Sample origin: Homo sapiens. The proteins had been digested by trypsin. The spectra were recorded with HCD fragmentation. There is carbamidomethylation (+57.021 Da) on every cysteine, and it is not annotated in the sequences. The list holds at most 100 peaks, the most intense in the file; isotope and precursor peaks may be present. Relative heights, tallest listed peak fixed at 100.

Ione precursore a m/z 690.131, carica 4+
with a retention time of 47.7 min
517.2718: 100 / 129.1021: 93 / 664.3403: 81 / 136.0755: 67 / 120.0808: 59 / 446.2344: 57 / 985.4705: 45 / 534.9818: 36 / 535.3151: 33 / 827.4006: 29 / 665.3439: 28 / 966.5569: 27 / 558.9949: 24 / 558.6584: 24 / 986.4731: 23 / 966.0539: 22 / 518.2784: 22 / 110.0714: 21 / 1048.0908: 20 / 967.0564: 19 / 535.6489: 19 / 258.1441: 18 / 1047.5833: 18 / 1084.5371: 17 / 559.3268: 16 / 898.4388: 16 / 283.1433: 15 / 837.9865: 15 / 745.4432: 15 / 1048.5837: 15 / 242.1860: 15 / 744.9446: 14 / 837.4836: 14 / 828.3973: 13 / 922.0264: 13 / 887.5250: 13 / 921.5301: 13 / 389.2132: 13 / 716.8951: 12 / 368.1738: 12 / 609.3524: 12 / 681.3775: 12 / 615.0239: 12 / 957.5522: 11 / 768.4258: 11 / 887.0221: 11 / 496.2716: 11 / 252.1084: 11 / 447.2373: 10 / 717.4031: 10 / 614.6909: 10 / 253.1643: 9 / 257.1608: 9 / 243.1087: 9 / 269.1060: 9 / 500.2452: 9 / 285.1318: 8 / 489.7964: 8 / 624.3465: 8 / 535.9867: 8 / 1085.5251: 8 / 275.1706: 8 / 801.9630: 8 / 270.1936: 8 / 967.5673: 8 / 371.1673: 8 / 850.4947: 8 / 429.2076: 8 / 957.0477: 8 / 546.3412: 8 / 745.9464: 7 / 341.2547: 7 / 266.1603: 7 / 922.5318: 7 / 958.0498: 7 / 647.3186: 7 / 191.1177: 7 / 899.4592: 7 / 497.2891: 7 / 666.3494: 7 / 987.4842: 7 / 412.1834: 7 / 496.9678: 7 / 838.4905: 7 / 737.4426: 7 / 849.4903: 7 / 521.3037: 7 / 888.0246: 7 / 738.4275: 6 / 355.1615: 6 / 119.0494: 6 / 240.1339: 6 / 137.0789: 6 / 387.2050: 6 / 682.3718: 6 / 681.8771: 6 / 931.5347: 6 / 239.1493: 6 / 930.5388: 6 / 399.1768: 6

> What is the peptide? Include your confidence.
IKVMHKQLLLFHNAVSAYFAGNQK
ID confidence: very strong

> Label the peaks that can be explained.
y5 517.2718 | y1-H2O 129.1021 | y6 664.3403 | Imm-Y 136.0755 | Imm-F 120.0808 | y4 446.2344 | y9 985.4705 | b13³⁺ 534.9818 | b13³⁺ M+1 535.3151 | y7 827.4006 | y6 M+1 665.3439 | b17²⁺ M+1 966.5569 | b14³⁺ M+1 558.9949 | b14³⁺ 558.6584 | y9 M+1 986.4731 | b17²⁺ 966.0539 | y5 M+1 518.2784 | Imm-H 110.0714 | b18²⁺ M+1 1048.0908 | b17²⁺ M+2 967.0564 | b13³⁺ M+2 535.6489 | y2-NH3 258.1441 | b18²⁺ 1047.5833 | y10 1084.5371 | b14³⁺ M+2 559.3268 | y8 898.4388 | b14²⁺ M+1 837.9865 | b12²⁺ M+1 745.4432 | b18²⁺ M+2 1048.5837 | b2 242.1860 | b12²⁺ 744.9446 | b14²⁺ 837.4836 | y7 M+1 828.3973 | b16-H2O²⁺ M+1 922.0264 | b15²⁺ M+1 887.5250 | b16-H2O²⁺ 921.5301 | y3 389.2132 | internal-VMH 368.1738 | b5 609.3524 | b17-H2O²⁺ M+1 957.5522 | b15²⁺ 887.0221 | internal-KVMH 496.2716 | internal-HN 252.1084 | y4 M+1 447.2373 | y2-H2O 257.1608 | internal-NQ 243.1087 | internal-MH 269.1060 | y5-NH3 500.2452 | internal-FH 285.1318 | b8²⁺ 489.7964 | b13³⁺ M+3 535.9867 | y2 275.1706 | b13²⁺ 801.9630 | internal-AGNQ 371.1673 | y4-NH3 429.2076 | b17-H2O²⁺ 957.0477 | b9²⁺ 546.3412 | b12²⁺ M+2 745.9464 | b3 341.2547 | internal-HK 266.1603 | b16-H2O²⁺ M+2 922.5318 | b17-H2O²⁺ M+2 958.0498 | y6-NH3 647.3186 | y6 M+2 666.3494 | y9 M+2 987.4842 | b12³⁺ 496.9678 | b14²⁺ M+2 838.4905 | b6 737.4426 | b15²⁺ M+2 888.0246 | Imm-Y M+1 137.0789 | b16²⁺ 930.5388 | internal-FHN 399.1768

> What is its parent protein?
Arfaptin-2 (ARFIP2, P53365), residues 291 to 314.

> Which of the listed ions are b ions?
b2, b3, b5, b6, b8, b9, b12, b13, b14, b15, b16, b17 and b18.

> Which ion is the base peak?
At m/z 517.2718 the ion is y5, which denotes the last 5 residues (AGNQK), charge 1+.

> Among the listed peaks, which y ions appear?
y2, y3, y4, y5, y6, y7, y8, y9 and y10.